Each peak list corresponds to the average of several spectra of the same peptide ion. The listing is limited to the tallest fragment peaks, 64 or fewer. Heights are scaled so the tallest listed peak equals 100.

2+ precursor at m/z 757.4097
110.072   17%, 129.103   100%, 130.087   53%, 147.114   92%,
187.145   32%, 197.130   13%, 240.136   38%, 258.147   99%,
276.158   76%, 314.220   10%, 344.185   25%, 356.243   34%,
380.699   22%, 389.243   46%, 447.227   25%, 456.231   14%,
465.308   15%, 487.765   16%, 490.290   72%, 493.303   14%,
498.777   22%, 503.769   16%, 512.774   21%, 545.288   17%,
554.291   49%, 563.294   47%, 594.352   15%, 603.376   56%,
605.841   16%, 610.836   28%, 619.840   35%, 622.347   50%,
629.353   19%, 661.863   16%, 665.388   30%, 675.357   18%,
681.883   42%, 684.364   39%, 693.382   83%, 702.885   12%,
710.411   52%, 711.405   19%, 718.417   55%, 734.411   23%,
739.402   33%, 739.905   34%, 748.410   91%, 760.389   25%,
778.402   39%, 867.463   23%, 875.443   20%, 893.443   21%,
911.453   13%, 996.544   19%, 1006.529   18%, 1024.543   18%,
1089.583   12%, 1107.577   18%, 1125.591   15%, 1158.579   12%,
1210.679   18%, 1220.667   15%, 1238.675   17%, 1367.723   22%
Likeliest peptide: AKRHEAW[+31.9898]ITLEK - 99%
Elemental formula: C67H108N20O20 | Calculated mass: 1512.8049 Da | Explained intensity: 70% | Bonds covered: 9 of 11 | From protein: Small ribosomal subunit protein bS1 (rpsA, P0AG67)
Fragment matches:
110.072  immonium H
129.103  y1-H2O+
130.087  y1-NH3+
147.114  y1+
258.147  y2-H2O+
276.158  y2+
344.185  internal-TLE
356.243  b3+
389.243  y3+
447.227  b7-H2O++
456.231  b7++
465.308  a4+
490.290  y4+
493.303  b4+
503.769  b8-H2O++
512.774  b8++
554.291  b9-H2O++
563.294  b9++
594.352  a5+
603.376  y5+
610.836  b10-H2O++
619.840  b10++
622.347  b5+
665.388  a6+
684.364  b11++
693.382  b6+
748.410  precursor-H2O++
893.443  b7-H2O+
911.453  b7+
996.544  a8+
1006.529  b8-H2O+
1024.543  b8+
1107.577  b9-H2O+
1125.591  b9+
1158.579  y9+
1210.679  a10+
1220.667  b10-H2O+
1238.675  b10+
1367.723  b11+

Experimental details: Species of origin: Escherichia coli. Fragmentation | HCD.